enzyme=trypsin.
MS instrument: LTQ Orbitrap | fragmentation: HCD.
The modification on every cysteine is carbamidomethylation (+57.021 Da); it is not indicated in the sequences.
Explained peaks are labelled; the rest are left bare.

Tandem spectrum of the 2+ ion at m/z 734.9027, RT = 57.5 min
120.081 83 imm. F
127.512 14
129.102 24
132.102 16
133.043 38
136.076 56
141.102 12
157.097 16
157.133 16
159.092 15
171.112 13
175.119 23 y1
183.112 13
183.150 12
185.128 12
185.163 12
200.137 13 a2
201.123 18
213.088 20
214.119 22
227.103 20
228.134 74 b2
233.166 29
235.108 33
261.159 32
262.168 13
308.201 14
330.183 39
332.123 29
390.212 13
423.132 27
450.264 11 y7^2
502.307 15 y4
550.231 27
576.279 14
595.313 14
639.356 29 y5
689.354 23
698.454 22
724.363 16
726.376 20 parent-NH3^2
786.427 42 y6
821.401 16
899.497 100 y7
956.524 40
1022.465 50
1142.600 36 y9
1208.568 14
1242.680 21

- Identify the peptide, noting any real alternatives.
  1. INVNEIFHDLVR | 0.99

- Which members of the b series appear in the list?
  b2.